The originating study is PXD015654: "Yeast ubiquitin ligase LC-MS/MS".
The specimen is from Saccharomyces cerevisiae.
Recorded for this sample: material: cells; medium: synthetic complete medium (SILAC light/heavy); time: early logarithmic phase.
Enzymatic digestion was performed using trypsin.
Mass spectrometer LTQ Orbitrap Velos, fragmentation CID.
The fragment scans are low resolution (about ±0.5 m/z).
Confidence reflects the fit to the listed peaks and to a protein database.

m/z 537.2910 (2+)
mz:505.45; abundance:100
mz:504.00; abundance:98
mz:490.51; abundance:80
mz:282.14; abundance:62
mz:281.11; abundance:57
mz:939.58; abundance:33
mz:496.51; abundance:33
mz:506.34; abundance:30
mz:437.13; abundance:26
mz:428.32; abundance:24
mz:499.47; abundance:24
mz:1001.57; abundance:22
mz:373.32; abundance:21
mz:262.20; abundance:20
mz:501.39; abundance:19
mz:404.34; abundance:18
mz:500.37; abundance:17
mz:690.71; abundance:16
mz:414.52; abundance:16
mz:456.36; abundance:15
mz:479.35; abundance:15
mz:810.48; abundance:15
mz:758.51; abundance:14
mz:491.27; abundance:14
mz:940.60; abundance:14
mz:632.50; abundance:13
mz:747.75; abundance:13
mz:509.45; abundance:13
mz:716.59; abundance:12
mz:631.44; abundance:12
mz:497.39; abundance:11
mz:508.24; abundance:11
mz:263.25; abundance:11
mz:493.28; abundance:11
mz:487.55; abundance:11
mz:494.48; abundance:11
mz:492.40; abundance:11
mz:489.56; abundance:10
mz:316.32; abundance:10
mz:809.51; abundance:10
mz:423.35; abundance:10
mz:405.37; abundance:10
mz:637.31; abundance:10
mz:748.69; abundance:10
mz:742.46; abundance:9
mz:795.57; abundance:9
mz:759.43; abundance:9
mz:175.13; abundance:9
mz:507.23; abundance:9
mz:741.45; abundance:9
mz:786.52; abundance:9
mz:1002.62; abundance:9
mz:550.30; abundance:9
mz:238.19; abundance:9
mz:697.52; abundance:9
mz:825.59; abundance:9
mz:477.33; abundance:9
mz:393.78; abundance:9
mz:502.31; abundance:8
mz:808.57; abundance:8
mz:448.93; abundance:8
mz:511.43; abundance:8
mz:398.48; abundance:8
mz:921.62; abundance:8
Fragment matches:
316.32  y(2)
479.35  y(3)
550.30  y(4)
697.52  y(5)
741.45  b(6)-NH3
758.51  b(6)
825.59  y(6)
921.62  b(7)
939.58  y(7)
940.60  y(7) isotope
Likeliest peptide: K[+6.0201]NQFAYYK[+6.0201]
Certainty: moderate, 80%
Measured neutral mass: 1072.567 Da